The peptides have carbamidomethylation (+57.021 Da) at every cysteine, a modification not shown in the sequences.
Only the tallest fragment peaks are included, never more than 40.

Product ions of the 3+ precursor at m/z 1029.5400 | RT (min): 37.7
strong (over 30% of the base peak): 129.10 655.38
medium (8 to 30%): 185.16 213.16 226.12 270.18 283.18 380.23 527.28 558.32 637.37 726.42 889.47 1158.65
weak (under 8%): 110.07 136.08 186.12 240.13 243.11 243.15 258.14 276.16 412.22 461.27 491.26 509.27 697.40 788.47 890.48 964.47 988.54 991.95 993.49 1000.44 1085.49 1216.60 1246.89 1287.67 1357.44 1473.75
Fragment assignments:
* 655.38 = y6
* 129.10 = y1-H2O
* 185.16 = a2
* 380.23 = PPGK internal
* 558.32 = y5
* 726.42 = y7
* 889.47 = y8
* 270.18 = b3
* 283.18 = b6-H2O++
* 637.37 = y6-H2O
* 1158.65 = y11
* 213.16 = b2
* 988.54 = y9
* 186.12 = GK internal
* 258.14 = y2-H2O
* 243.15 = NK internal
* 509.27 = PPGKE internal
* 412.22 = PGKE internal
* 461.27 = y4
* 964.47 = b17++
* 276.16 = y2
* 136.08 = Y immonium
* 243.11 = NQ internal
* 1287.67 = y12
* 697.40 = b7
ID: VIGANKNQEEEKSGKWEGLVYAPPGKEK isolated at M+1 - 0.90
Chemical formula: C137H217N37O44; Theoretical neutral mass: 3084.5880 Da; Share of listed intensity explained: 82%; Backbone bonds with an ion: 12 of 27; Organism: Homo sapiens; Stretches of unproven order: V1-I2, A4-N7, Q8-W16, G18-L19, G25-K26, E27-K28

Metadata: In terms of species, the sample is from Homo sapiens. The sample: material: peripheral blood mononuclear cells; treatment: inflammatory stimulation plus dexamethasone; extract: nuclear proteins; method: Q Exactive LC-MS/MS. Digestion of the proteins employed trypsin. Peptides were fragmented with HCD.